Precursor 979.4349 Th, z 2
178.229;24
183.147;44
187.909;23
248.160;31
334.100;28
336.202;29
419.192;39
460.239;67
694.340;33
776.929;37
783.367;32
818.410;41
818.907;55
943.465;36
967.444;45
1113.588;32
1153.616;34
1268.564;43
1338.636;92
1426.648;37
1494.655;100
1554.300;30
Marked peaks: y2 = 248.160 | y4 = 460.239 | y6 = 694.340 | y9 = 967.444 | y12 = 1268.564 | y14 = 1494.655
Candidate: FTQSPETEASADSFPDTK
Confidence in the match: 90%
PTMs: none | Elemental formula: C84H124N20O34 | Precursor mass error: -1.9 ppm | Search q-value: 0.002 | Residues whose order the peaks leave open: F1-S4, P5-E6, T7-A9, S10-D12, S13-F14, P15-D16, T17-K18

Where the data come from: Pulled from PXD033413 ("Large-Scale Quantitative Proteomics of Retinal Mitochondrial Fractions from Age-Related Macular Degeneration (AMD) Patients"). The sample originates from Homo sapiens. Conditions of this sample: material: retinal pigment epithelium, organelle-enriched fraction; clinical group: no AMD (Minnesota Grading System stage 1). Enzyme: trypsin. The peptides were measured on Orbitrap Fusion Lumos.